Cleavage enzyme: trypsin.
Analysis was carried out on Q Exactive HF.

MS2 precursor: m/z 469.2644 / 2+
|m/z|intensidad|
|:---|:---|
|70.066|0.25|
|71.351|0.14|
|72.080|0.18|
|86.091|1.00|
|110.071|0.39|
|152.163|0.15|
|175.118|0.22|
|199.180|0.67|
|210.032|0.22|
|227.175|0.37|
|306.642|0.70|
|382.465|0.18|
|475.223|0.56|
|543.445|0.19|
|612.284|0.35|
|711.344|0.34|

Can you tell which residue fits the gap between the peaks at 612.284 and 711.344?
Gap 99.060: valine (V), residue mass 99.068.

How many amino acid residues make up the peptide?
It contains 8 residues.

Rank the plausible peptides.
IIVHGENR
Estimated confidence: 99%
Also possible: -

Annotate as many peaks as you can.
72.080 = imm(V) | 110.071 = imm(H) | 175.118 = y1 | 199.180 = a2 | 227.175 = b2 | 306.642 = y5^2 | 475.223 = y4 | 612.284 = y5 | 711.344 = y6

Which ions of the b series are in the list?
b2.

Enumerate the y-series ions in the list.
y1, y4, y5 and y6.

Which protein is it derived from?
Biotin carboxylase (accC, A0A0H2UNK1), residues 391 to 398.

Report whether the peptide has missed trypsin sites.
The peptide contains none.